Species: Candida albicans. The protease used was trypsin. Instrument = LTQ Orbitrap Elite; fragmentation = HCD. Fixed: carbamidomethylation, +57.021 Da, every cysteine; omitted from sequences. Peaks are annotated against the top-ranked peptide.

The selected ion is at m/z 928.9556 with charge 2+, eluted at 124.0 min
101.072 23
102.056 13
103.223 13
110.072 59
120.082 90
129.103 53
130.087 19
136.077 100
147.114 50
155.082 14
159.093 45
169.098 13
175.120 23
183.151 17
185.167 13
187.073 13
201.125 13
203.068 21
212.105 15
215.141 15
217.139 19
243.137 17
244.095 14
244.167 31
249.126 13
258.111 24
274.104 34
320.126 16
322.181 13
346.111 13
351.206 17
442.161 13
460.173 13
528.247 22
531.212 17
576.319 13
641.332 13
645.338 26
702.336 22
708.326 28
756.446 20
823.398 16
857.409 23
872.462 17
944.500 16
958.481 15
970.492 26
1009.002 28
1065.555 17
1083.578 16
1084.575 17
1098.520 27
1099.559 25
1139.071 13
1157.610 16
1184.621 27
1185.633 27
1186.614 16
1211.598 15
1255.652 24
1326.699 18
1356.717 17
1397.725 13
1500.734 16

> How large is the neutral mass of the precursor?
Result 1855.897 Da; calc: (m/z − 1.00728) × 2.

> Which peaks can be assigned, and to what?
102.06	E immonium
110.07	H immonium
129.10	y1-H2O
130.09	y1-NH3
147.11	y1
203.07	b2
258.11	internal DAA
274.10	b3
442.16	b5-H2O
460.17	b5
528.25	y4
531.21	b6
641.33	y5
857.41	y7
970.49	y8
1065.56	y9-H2O
1083.58	y9
1084.58	y9 isotope
1184.62	y10
1185.63	y10 isotope
1255.65	y11
1326.70	y12
1397.73	y13

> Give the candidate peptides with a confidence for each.
SDAADAAATILSELHDEK, probability 0.99

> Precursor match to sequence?
The calculated value is m/z 928.9473, and the resulting error is +9.0 ppm.